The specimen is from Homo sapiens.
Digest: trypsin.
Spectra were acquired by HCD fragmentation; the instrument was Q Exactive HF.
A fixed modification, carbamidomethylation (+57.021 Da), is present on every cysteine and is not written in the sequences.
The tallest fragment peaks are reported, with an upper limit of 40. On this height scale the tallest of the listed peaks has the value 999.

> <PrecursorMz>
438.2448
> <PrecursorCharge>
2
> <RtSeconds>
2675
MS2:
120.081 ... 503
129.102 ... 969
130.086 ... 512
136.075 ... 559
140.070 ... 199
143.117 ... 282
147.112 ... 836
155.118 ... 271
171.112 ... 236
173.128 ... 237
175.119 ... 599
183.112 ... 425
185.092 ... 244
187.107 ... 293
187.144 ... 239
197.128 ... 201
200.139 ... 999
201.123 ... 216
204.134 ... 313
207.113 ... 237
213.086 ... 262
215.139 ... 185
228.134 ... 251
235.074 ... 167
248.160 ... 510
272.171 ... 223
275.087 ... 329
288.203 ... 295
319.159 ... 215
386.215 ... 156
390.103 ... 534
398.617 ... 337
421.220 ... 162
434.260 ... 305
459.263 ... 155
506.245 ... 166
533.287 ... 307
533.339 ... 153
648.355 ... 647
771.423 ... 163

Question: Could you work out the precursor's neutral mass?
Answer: Neutral mass = 2 × (m/z − 1.00728) = 874.475 Da.

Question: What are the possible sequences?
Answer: NLDVSVTK, probability 0.99

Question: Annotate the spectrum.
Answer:
200.14  a(2)
129.10  y(1)-H2O
147.11  y(1)
648.36  y(6)
130.09  y(1)-NH3
248.16  y(2)
434.26  y(4)
228.13  b(2)